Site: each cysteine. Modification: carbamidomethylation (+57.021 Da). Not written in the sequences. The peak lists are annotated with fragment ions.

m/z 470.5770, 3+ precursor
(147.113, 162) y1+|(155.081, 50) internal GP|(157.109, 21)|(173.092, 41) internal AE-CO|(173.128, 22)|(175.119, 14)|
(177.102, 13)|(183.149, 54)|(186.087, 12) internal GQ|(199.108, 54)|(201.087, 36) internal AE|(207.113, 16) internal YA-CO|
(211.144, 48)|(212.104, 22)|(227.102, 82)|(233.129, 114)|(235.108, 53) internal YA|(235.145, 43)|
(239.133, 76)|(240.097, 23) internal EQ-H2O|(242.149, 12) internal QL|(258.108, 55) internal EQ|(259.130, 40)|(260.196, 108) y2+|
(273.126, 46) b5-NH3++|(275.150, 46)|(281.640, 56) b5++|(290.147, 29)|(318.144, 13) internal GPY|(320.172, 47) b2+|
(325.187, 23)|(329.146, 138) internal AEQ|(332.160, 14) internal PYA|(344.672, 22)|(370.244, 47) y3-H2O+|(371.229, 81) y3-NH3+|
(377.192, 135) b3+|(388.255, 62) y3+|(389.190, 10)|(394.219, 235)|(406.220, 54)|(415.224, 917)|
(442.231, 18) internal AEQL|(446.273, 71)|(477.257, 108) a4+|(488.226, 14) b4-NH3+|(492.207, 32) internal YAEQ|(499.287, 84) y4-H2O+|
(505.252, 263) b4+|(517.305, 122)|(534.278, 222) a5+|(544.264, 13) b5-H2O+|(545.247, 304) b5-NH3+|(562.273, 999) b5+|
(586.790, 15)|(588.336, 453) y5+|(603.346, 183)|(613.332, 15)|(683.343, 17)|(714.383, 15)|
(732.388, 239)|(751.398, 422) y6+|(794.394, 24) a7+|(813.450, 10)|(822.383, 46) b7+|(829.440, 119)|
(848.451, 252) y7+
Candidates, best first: {"RYGQGPYAEQLK": "99%"}
Modified residues: none
Elemental formula: C63H96N18O19
Share of listed intensity explained: 62%
Bond coverage: 9 of 11
Protein match: 26S proteasome regulatory subunit 7 (rpt-1, Q18787)
Position in protein: 37-48
Organism: Caenorhabditis elegans
Order not shown by the fragments: R1-Y2, A8-E9

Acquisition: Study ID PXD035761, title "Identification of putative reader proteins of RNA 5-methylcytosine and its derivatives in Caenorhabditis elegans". Origin (species): Caenorhabditis elegans. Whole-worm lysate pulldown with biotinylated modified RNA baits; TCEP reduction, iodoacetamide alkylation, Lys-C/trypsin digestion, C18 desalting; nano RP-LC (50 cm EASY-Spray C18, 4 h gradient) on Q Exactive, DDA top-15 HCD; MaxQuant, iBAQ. Digest: trypsin. Measurements were performed with Q Exactive as the instrument. Fragment peaks have been charge-reduced to 1+ wherever their charge could be determined.